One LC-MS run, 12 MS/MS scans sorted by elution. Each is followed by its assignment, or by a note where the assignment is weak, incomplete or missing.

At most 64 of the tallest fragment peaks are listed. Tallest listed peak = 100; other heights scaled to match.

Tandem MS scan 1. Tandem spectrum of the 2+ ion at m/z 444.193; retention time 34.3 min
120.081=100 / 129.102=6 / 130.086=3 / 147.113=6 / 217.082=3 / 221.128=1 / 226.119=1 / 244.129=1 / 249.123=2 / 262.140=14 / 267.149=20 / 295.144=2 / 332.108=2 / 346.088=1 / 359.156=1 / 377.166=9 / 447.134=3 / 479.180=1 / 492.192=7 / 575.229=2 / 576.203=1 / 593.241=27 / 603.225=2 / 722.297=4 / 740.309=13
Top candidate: FFTDDDK (0.99)
Bond coverage: 6 of 6
Taxon: Homo sapiens
Fragment assignments: F immonium (120.081) | y1-H2O (129.102) | y1-NH3 (130.086) | y1 (147.113) | internal TD (217.082) | internal FT-CO (221.128) | y2-H2O (244.129) | internal FT (249.123) | y2 (262.140) | a2 (267.149) | b2 (295.144) | internal TDD (332.108) | internal DDD (346.088) | y3-H2O (359.156) | y3 (377.166) | internal TDDD (447.134) | internal FTDD (479.180) | y4 (492.192) | y5-H2O (575.229) | y5 (593.241) | y6-H2O (722.297) | y6 (740.309)

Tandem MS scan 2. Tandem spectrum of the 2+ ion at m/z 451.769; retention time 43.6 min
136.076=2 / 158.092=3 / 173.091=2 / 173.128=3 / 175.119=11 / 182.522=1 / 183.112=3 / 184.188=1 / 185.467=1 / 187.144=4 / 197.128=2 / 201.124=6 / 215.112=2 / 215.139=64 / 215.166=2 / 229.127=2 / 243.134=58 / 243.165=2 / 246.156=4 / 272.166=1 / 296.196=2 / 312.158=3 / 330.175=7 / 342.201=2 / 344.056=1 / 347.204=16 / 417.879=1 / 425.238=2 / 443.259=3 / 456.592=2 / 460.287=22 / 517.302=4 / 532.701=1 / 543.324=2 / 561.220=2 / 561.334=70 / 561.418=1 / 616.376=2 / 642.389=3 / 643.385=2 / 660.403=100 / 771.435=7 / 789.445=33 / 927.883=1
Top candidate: LEVTITAR (0.99)
Bond coverage: 7 of 7
Taxon: Homo sapiens
Fragment assignments: y1-NH3 (158.092) | internal TA (173.091) | internal VT-CO (173.128) | y1 (175.119) | internal VT-H2O (183.112) | internal VT (201.124) | a2 (215.139) | y2-NH3 (229.127) | b2 (243.134) | y2 (246.156) | y5-H2O²⁺ (272.166) | y3-NH3 (330.175) | b3 (342.201) | y3 (347.204) | b4-H2O (425.238) | precursor-NH3²⁺ (443.259) | y4 (460.287) | y5-H2O (543.324) | y5 (561.334) | y6-H2O (642.389) | y6 (660.403) | y7-H2O (771.435) | y7 (789.445)

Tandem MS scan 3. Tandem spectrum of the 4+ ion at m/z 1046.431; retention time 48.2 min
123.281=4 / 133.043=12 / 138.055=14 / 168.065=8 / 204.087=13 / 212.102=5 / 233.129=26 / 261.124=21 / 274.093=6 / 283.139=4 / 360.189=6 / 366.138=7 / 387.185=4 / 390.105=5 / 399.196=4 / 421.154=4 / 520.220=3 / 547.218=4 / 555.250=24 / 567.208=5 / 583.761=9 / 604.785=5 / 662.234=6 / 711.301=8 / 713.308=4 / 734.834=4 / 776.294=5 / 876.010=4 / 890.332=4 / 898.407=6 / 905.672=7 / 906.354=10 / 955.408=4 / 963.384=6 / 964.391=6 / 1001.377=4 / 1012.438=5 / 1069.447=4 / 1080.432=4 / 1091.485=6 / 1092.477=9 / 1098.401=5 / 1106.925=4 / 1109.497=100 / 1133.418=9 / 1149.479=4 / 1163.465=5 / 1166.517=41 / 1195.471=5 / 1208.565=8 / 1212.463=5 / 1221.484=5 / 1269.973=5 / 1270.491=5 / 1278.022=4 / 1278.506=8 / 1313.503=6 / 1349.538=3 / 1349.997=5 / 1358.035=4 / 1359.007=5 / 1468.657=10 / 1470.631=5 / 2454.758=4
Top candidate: IGDTC[Carbamidomethyl]DNNQDIDEDGH[Carbamidomethyl]QNNLDNC[Carbamidomethyl]PYVPNANQADHDK (0.30); or IGDTC[Carbamidomethyl]DNNQDIDE[Carbamidomethyl]DGHQNNLDNC[Carbamidomethyl]PYVPNANQADHDK (0.05)
The peaks do not settle the modification site.
Fragment assignments (best match): C(cam) immonium (133.043) | internal PN (212.102) | internal PY-CO (233.129) | internal PY (261.124) | internal PNA (283.139) | internal PYV (360.189) | b4 (387.185) | internal C[Carbamidomethyl]DN (390.105) | y3 (399.196) | internal C[Carbamidomethyl]PY (421.154) | internal C[Carbamidomethyl]PYV (520.220) | b5 (547.218) | y10²⁺ (555.250) | y11²⁺ (604.785) | b6 (662.234) | y6 (713.308) | y13²⁺ (734.834) | b7 (776.294) | b8 (890.332) | y8 (898.407) | b9-NH3 (1001.377) | y9 (1012.438) | y10-H2O (1091.485) | y10-NH3 (1092.477) | b19-NH3²⁺ (1098.401) | b19²⁺ (1106.925) | y10 (1109.497) | b10 (1133.418) | b20²⁺ (1163.465) | y11 (1208.565) | b21-NH3²⁺ (1212.463) | b22²⁺ (1278.022) | b23²⁺ (1358.035) | y13 (1468.657)

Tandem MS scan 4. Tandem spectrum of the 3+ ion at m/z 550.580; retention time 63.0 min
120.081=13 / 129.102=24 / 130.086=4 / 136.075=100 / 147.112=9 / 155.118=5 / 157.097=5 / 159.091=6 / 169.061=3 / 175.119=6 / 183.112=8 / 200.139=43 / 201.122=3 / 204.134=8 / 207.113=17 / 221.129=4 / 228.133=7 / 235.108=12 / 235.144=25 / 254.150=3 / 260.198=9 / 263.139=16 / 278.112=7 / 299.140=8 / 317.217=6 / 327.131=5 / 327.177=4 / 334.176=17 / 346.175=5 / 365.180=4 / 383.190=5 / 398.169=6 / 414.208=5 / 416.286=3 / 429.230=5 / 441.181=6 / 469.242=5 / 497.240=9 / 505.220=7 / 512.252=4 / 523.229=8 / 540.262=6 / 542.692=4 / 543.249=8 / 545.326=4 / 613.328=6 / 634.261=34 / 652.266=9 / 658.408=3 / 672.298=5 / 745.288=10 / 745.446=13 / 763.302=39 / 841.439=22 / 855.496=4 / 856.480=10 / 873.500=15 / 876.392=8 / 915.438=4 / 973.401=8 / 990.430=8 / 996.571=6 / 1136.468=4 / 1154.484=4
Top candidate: VYAYYNLE[Dehydrated]ESC[Carbamidomethyl]TR (0.45); or VYAYYNLEE[Dehydrated]SC[Carbamidomethyl]TR (0.20); or VYAYYNLEESC[Carbamidomethyl]T[Dehydrated]R (0.15); or VYAYYNLEES[Dehydrated]C[Carbamidomethyl]TR (0.10)
The peaks do not settle the modification site.
Taxon: Homo sapiens
Fragment assignments (best match): Y immonium (136.075) | y1 (175.119) | internal NL-CO (200.139) | internal YA-CO (207.113) | internal NL (228.133) | internal YA (235.108) | a2 (235.144) | b2 (263.139) | internal YN (278.112) | b3 (334.176) | internal YAY (398.169) | a4 (469.242) | b4 (497.240) | y4-H2O (505.220) | y4 (523.229) | y5-H2O (634.261) | y5 (652.266) | y6-H2O (745.288) | y6 (763.302) | y7 (876.392) | y8-NH3 (973.401) | y8 (990.430) | y9-NH3 (1136.468)

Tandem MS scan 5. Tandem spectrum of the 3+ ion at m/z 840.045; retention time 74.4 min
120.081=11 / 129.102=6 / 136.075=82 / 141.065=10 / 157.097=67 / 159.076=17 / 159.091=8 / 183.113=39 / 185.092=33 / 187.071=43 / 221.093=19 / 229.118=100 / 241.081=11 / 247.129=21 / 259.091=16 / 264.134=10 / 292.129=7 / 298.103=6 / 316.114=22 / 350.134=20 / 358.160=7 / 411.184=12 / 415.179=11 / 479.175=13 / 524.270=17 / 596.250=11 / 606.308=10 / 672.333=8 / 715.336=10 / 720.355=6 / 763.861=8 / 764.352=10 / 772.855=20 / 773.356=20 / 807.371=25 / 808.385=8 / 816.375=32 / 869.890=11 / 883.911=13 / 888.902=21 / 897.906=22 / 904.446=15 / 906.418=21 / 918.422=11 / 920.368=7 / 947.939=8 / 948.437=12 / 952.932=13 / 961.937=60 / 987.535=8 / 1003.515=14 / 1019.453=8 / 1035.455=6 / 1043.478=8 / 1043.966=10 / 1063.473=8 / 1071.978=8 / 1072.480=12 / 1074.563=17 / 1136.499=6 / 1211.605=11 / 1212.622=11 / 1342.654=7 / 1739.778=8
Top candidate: SPPEISHGVVAHMSDSYQYGEEV (0.99)
Bond coverage: 16 of 22
Taxon: Homo sapiens
Fragment assignments: Y immonium (136.075) | a2 (157.097) | internal GE-CO (159.076) | b2 (185.092) | internal GE (187.071) | internal YG (221.093) | y2-H2O (229.118) | internal EE-H2O (241.081) | y2 (247.129) | internal EE (259.091) | b3-H2O (264.134) | internal YQ (292.129) | internal GEE-H2O (298.103) | internal GEE (316.114) | internal YGE (350.134) | y3-H2O (358.160) | b4 (411.184) | y4-H2O (415.179) | internal YGEE (479.175) | b5 (524.270) | y5 (596.250) | b12²⁺ (606.308) | b14²⁺ (715.336) | b15-H2O²⁺ (763.861) | b15²⁺ (772.855) | b15²⁺+i (773.356) | b16-H2O²⁺ (807.371) | b16²⁺ (816.375) | b17-H2O²⁺ (888.902) | b17²⁺ (897.906) | b9 (904.446) | b18-H2O²⁺ (952.932) | b18²⁺ (961.937) | b10 (1003.515) | b19²⁺ (1043.478) | b20-NH3²⁺ (1063.473) | b20²⁺ (1071.978) | b20²⁺+i (1072.480) | b11 (1074.563) | b21²⁺ (1136.499) | b12 (1211.605) | b13 (1342.654)

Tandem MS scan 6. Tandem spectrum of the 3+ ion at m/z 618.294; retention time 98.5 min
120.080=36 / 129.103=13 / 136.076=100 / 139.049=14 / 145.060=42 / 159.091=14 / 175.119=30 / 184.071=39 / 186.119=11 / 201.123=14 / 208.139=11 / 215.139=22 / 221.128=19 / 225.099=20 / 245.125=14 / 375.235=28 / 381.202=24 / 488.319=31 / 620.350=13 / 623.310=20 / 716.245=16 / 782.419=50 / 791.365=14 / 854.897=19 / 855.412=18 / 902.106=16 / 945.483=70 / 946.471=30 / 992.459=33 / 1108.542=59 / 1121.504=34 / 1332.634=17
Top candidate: GSGATFSHYYYMILSR (0.99)
Bond coverage: 9 of 15
Fragment assignments: F immonium (120.080) | Y immonium (136.076) | b2 (145.060) | y1 (175.119) | b3-H2O (184.071) | internal LS (201.123) | internal SH (225.099) | y2-NH3 (245.125) | y3 (375.235) | y4 (488.319) | y9²⁺ (623.310) | y6 (782.419) | y14²⁺ (854.897) | y7 (945.483) | y8 (1108.542) | y10 (1332.634)

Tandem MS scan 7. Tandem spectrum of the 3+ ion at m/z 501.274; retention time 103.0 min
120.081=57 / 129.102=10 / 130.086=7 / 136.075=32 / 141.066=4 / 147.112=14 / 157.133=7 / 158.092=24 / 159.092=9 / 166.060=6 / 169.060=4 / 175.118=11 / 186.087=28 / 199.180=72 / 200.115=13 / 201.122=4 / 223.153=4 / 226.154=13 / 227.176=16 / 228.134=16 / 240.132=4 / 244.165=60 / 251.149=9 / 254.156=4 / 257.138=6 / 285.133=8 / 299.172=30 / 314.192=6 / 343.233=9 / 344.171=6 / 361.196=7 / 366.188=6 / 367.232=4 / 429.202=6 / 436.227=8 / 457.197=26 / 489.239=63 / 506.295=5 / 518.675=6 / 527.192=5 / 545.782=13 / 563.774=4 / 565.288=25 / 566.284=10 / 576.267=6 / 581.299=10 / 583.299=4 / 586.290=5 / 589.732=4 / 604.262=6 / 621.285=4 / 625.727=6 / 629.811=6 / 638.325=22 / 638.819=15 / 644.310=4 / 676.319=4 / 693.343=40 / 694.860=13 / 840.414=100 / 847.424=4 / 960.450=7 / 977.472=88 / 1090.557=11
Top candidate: LLNAIHFQGFWR (0.99)
Bond coverage: 10 of 11
Taxon: Homo sapiens
Fragment assignments: F immonium (120.081) | y1-NH3 (158.092) | W immonium (159.092) | y1 (175.118) | internal NA (186.087) | a2 (199.180) | internal IH-CO (223.153) | b2 (227.176) | internal LN (228.134) | internal IH (251.149) | internal HF-CO (257.138) | internal HF (285.133) | internal LNA (299.172) | y2-NH3 (344.171) | y2 (361.196) | internal NAIH (436.227) | y7²⁺ (489.239) | y8²⁺ (545.782) | y4 (565.288) | y9²⁺ (581.299) | y10-NH3²⁺ (629.811) | y10²⁺ (638.325) | y5-NH3 (676.319) | y5 (693.343) | y11²⁺ (694.860) | y6 (840.414) | y7-NH3 (960.450) | y7 (977.472) | y8 (1090.557)

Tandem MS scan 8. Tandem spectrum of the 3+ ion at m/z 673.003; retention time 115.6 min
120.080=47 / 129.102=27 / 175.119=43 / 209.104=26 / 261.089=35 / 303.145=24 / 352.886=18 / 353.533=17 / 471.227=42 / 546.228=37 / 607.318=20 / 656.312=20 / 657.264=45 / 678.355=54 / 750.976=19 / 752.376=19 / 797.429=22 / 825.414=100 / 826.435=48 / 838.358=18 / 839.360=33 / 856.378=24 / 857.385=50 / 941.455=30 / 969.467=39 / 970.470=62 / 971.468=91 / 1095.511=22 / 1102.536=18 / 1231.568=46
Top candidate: DGLLAHAFPPGPGIQGDAHF (0.90)
Bond coverage: 7 of 19
Taxon: Homo sapiens
Fragment assignments: F immonium (120.080) | y2 (303.145) | y9²⁺ (471.227) | y5 (546.228) | b6 (607.318) | y6-NH3 (657.264) | b7 (678.355) | a8 (797.429) | b8 (825.414) | y9 (941.455) | y11 (1095.511)

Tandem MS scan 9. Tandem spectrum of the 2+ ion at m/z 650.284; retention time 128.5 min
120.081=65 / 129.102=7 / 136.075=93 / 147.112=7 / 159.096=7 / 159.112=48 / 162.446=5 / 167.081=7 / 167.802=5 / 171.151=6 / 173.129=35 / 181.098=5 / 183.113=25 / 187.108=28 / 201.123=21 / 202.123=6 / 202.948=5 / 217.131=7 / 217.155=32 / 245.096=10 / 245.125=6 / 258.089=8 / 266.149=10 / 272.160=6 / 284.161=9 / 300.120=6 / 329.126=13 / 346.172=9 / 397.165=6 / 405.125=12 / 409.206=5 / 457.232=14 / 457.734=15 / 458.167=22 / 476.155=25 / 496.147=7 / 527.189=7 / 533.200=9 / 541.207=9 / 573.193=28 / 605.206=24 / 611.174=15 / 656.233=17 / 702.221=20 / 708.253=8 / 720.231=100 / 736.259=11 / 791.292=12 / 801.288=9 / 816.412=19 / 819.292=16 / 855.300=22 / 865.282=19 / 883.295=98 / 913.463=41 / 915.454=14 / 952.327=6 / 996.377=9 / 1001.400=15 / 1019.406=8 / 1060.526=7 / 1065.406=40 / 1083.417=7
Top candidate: M[Oxidation]PC[Carbamidomethyl]AEDYLSVV (0.95)
Bond coverage: 7 of 10
Taxon: Homo sapiens
Fragment assignments: Y immonium (136.075) | internal SV-CO (159.112) | internal LS-CO (173.129) | b2-CH4SO (181.098) | internal LS-H2O (183.113) | internal SV (187.108) | internal LS (201.123) | y2 (217.155) | b2 (245.096) | internal PC[Carbamidomethyl] (258.089) | internal PC[Carbamidomethyl]A (329.126) | b3 (405.125) | internal PC[Carbamidomethyl]AE (458.167) | b5-CH4SO (541.207) | internal PC[Carbamidomethyl]AED (573.193) | b5 (605.206) | b6-CH4SO (656.233) | b6-H2O (702.221) | b6 (720.231) | internal PC[Carbamidomethyl]AEDY (736.259) | b7-CH4SO (819.292) | a7 (855.300) | b7-H2O (865.282) | b7 (883.295) | b8 (996.377) | b9-CH4SO (1019.406) | b9-H2O (1065.406) | b9 (1083.417)

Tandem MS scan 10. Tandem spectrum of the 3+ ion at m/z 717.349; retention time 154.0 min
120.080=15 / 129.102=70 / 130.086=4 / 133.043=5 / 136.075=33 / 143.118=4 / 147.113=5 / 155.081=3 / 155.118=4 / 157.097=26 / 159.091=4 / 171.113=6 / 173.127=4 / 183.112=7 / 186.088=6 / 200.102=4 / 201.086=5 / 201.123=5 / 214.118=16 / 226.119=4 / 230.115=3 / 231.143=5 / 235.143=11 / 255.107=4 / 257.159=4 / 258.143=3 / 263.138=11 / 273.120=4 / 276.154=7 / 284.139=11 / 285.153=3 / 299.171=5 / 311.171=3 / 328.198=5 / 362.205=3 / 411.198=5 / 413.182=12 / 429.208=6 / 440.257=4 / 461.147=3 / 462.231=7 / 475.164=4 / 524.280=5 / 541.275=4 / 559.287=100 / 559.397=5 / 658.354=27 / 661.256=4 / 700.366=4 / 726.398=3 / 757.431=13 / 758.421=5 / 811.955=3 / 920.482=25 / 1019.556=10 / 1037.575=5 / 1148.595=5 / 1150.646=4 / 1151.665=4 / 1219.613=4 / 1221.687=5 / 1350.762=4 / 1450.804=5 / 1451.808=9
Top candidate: [Carbamyl]-LGQSLDC[Carbamidomethyl]NAEVYVVPWEK (0.85)
Bond coverage: 11 of 17
Taxon: Homo sapiens
Fragment assignments: a1 (129.102) | y1-NH3 (130.086) | C(cam) immonium (133.043) | Y immonium (136.075) | y1 (147.113) | b1 (157.097) | W immonium (159.091) | internal SL-CO (173.127) | internal SL-H2O (183.112) | internal GQ (186.088) | internal AE (201.086) | internal SL (201.123) | b2 (214.118) | internal VY-CO (235.143) | internal GQS-H2O (255.107) | y2-H2O (258.143) | internal VY (263.138) | internal GQS (273.120) | y2 (276.154) | internal PW (284.139) | internal VYV (362.205) | b4-H2O (411.198) | internal PWE (413.182) | b4 (429.208) | y3 (462.231) | b5-H2O (524.280) | y4-H2O (541.275) | y4 (559.287) | y5 (658.354) | y7 (920.482) | y8 (1019.556) | y9 (1148.595)

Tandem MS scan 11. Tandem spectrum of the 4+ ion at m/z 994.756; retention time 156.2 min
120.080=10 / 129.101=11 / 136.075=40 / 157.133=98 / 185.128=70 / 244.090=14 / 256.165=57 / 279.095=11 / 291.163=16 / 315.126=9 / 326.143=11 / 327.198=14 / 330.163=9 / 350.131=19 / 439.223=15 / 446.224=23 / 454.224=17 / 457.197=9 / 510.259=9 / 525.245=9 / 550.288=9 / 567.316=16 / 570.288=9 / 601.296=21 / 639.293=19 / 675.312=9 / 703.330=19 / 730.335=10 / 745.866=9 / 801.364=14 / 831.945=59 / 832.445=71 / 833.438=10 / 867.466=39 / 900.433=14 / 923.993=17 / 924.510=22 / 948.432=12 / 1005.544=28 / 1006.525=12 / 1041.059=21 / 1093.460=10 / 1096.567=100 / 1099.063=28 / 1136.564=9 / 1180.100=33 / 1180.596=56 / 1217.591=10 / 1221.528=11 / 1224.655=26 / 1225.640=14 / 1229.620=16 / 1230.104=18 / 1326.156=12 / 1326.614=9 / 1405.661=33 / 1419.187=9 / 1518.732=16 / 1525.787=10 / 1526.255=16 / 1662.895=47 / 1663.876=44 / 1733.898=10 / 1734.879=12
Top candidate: AIAANEADAVTLDAGLVYDAYLAPNNLKPVVAEFYGSK with a sodium ion in place of a proton (+21.982 Da); the site is not settled (0.90)
Taxon: Homo sapiens
Fragment assignments: F immonium (120.080) | y1-H2O (129.101) | Y immonium (136.075) | a2 (157.133) | b2 (185.128) | internal NE (244.090) | b3 (256.165) | internal YD (279.095) | y3 (291.163) | internal ANE (315.126) | internal PNN (326.143) | b4 (327.198) | internal TLD (330.163) | internal YDA (350.131) | y4 (454.224) | b6 (570.288) | y5 (601.296) | y6 (730.335) | y7 (801.364) | y15²⁺ (831.945) | y15²⁺+i (832.445) | y16²⁺ (867.466) | y8 (900.433) | y17²⁺ (923.993) | b10 (948.432) | y18²⁺ (1005.544) | y19²⁺ (1041.059) | y10 (1096.567) | y21²⁺ (1180.100) | y21²⁺+i (1180.596) | y11 (1224.655) | y22²⁺ (1229.620) | b15 (1405.661) | b16 (1518.732) | y15 (1662.895) | y16 (1733.898)

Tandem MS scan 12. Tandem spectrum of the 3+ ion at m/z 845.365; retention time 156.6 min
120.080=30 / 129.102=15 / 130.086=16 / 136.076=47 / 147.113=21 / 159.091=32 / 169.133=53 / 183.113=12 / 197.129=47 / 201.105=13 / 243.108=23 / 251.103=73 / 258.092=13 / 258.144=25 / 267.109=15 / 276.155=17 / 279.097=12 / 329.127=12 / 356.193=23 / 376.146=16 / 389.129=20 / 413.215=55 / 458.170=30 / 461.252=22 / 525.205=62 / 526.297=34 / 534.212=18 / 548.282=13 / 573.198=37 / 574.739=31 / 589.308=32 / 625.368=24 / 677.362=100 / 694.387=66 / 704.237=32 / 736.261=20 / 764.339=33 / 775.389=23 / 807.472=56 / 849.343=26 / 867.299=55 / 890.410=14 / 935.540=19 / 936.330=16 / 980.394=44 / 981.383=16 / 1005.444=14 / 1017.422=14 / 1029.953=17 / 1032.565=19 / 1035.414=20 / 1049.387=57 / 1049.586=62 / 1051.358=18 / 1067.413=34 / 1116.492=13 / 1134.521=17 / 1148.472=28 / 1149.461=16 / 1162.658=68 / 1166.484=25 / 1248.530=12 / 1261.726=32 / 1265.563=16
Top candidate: DYPVVSIEDPFDQDDWGAWQK with an aluminium ion in place of three protons (+23.958 Da) (unlocalised) (0.40)
Fragment assignments: F immonium (120.080) | y1-H2O (129.102) | y1-NH3 (130.086) | Y immonium (136.076) | y1 (147.113) | W immonium (159.091) | a2 (251.103) | y2-NH3 (258.144) | b2 (279.097) | b3 (376.146) | y3 (461.252) | y5 (589.308) | y6 (775.389) | y7 (890.410) | y8 (1005.444) | y9-NH3 (1116.492) | y10 (1248.530)

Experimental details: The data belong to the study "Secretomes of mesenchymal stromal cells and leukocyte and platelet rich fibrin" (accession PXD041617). The sample was taken from Homo sapiens. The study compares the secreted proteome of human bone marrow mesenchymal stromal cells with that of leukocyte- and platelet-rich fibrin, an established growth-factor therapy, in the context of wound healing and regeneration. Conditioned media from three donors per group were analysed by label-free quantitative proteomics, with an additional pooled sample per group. Conditions of this sample: material: L-PRF conditioned medium; extract: conditioned medium, 3 kDa ultrafiltration. Cleaved with trypsin. Spectra were recorded on LTQ Orbitrap Elite using HCD fragmentation.